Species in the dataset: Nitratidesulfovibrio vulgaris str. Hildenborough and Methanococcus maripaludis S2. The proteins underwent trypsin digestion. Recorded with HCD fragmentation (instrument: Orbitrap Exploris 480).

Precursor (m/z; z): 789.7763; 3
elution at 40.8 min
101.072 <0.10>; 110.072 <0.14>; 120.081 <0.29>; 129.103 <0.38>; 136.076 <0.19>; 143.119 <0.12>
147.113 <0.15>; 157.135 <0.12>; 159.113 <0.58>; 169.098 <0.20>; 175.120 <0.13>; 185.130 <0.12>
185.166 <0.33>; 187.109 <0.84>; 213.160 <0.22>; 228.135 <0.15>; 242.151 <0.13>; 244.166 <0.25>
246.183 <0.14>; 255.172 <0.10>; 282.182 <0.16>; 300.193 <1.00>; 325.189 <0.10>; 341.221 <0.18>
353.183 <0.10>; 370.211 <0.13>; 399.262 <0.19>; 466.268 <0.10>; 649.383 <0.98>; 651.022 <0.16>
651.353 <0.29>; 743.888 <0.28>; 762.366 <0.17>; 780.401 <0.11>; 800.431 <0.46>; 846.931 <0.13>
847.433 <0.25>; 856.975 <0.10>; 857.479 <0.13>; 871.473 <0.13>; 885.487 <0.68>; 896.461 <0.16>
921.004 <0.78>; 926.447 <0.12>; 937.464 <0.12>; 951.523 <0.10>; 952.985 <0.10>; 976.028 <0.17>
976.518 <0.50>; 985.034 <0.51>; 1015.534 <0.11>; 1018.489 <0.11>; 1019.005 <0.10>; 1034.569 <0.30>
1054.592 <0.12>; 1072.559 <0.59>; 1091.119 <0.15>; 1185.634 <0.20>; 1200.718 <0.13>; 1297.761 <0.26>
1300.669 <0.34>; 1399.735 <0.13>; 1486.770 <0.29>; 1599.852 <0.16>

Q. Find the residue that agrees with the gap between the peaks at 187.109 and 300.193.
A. The difference is 113.084, which corresponds to leucine or isoleucine (L/I), residue mass 113.084.

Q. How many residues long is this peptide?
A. It has 22 residues.

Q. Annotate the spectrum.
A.
ion	m/z
y1 +K	147.113
y2 +V	246.183
y9	1072.559
y10 +L	1185.634
y11 +D	1300.669
y12 +V	1399.735
y13 +S	1486.770
y13 2+	743.888
y14 +L	1599.852
y14 2+	800.431
y15 2+ +I	856.975
y16 2+ +G	885.487
y17 2+ +A	921.004
y18 2+ +Q	985.034
y19 2+ +V	1034.569
y20 2+ +L	1091.119
b2 +SV	187.109
b3 +L	300.193
b4 +V	399.262
y1-H2O	129.103
y18-H2O 2+	976.028
y18-NH3 2+	976.518
b2-H2O	169.098
b3-H2O	282.182
a2	159.113
int. VL-CO	185.166
int. VL	213.160
int. VQ	228.135
int. AGI	242.151
int. LVQ	341.221
int. QAGI	370.211
Imm-Q	101.072
y15 2+ iso1	857.479

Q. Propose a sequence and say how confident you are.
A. SVLVQAGILSVDLPKEVEDEVK
Chance of being right: 99%

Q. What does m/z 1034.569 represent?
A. m/z: 1034.569 | Ion: y19 2+ | Description: the last 19 residues (VQAGILSVDLPKEVEDEVK), charge 2+

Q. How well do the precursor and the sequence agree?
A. Calc. m/z 789.7721, error +5.3 ppm.

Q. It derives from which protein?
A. Phosphoenolpyruvate synthase (DVU_1833, Q72B07, Nitratidesulfovibrio vulgaris), residues 163 to 184.